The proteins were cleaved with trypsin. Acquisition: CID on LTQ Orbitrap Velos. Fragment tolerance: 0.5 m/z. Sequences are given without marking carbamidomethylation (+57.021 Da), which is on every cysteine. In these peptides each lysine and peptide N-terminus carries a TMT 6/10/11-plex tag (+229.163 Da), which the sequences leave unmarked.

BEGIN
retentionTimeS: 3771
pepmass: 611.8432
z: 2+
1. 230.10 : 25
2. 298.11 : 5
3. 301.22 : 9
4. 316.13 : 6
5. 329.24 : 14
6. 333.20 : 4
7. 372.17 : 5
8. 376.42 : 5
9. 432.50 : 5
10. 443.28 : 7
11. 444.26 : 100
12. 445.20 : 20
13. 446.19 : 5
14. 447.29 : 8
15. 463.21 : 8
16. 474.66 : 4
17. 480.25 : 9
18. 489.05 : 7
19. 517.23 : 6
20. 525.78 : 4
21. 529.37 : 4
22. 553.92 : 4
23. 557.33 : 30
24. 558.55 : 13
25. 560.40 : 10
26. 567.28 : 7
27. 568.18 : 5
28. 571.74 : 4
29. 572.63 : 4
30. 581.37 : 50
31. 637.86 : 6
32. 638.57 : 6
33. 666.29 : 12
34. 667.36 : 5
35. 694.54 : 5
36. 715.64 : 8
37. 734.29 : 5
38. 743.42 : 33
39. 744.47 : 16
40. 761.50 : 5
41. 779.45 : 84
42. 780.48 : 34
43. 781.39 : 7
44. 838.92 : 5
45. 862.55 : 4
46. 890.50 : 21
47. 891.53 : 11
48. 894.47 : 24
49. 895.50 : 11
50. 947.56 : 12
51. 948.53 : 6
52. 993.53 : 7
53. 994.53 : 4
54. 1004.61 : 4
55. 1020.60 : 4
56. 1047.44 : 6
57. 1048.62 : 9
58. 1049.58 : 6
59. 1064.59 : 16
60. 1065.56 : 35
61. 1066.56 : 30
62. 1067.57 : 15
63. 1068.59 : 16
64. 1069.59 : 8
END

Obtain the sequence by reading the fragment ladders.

Precursor m/z = 611.8432, charge = 2+, neutral mass = 1221.672 Da.

y series | from C-terminus | start H2O + H+ (19.018):
y(n) 333.20: +314.18 = a gap that may be Q + W (this step gives no order)
y(n) 480.25: +147.05 = F
y(n) 666.29: +186.04 = W
y(n) 779.45: +113.16 = L/I
y(n) 894.47: +115.02 = D
Intact peptide (MH+) less the final y ion: 328.21 = V with the terminal +229.16

b ions read from the N-terminal end; the starting point is a proton (1.007):
b1 329.24: +328.23 = V with the terminal +229.16
b2 444.26: +115.02 = D
b3 557.33: +113.07 = L/I
b4 743.42: +186.09 = W
b5 890.50: +147.08 = F
b6 947.56: +57.06 = G
b7 1048.62: +101.06 = T
Between the last b ion and the whole peptide (MH+ - H2O): 156.05 = R

The peptide that matches is VDLWFGTR, with a calculated mass of 1221.671 Da. Caveat: nothing in these steps tells L from I.

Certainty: 0.99
Peak assignments: 333.20 is y3; 480.25 is y4; 666.29 is y5; 779.45 is y6; 894.47 is y7; 329.24 is b1; 444.26 is b2; 557.33 is b3; 743.42 is b4; 890.50 is b5; 947.56 is b6; 1048.62 is b7; 316.13 is y3-NH3; 463.21 is y4-NH3; 761.50 is y6-H2O; 301.22 is a1; 529.37 is a3; 862.55 is a5; 1020.60 is a7; 445.20 is b2 isotope; 667.36 is y5 isotope; 744.47 is b4 isotope; 780.48 is y6 isotope; 891.53 is b5 isotope; 895.50 is y7 isotope; 948.53 is b6 isotope; 1049.58 is b7 isotope